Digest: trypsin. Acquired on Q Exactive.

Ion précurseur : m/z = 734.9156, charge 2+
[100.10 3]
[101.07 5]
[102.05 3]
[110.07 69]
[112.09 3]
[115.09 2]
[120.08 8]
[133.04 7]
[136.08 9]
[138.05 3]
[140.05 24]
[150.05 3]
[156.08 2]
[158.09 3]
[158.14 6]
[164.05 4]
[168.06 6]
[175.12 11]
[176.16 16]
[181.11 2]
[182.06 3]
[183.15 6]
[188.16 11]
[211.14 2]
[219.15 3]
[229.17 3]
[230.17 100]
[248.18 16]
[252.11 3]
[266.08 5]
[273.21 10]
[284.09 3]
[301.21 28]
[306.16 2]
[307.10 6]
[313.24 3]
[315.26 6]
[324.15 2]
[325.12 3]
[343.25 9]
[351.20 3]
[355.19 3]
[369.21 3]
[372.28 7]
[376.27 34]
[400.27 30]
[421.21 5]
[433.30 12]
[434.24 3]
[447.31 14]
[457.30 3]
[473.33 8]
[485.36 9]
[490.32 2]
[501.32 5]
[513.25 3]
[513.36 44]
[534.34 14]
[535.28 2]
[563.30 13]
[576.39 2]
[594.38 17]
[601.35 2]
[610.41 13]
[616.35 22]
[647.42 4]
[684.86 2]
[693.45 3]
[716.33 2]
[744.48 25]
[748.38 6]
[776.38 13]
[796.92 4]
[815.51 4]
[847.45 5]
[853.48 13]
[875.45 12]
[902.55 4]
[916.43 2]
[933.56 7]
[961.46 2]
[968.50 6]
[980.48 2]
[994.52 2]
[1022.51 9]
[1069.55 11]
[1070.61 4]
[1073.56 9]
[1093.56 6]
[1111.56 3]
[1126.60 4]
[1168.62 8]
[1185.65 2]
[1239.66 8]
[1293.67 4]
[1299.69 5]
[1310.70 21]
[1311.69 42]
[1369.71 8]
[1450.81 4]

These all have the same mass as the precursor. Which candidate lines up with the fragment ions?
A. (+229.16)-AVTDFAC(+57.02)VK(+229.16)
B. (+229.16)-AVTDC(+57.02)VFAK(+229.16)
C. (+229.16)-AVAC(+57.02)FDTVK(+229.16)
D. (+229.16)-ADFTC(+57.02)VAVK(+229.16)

B - (+229.16)-AVTDC(+57.02)VFAK(+229.16). Tally of matched b and y ions: 11 for A, 17 for B, 8 for C and 5 for D.

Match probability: 99%
Peak labels: F immonium (120.08), C(cam) immonium (133.04), whole tag (230.17), a1+ (273.21), b1+ (301.21), a2+ (372.28), y1+ (376.27), b2+ (400.27), y2+ (447.31), a3+ (473.33), b3+ (501.32), y7++ (535.28), y3+ (594.38), b4+ (616.35), y4+ (693.45), a5+ (748.38), b5+ (776.38), a6+ (847.45), y5+ (853.48), b6+ (875.45), y6+ (968.50), a7+ (994.52), b7+ (1022.51), y7+ (1069.55), b8+ (1093.56), y8+ (1168.62)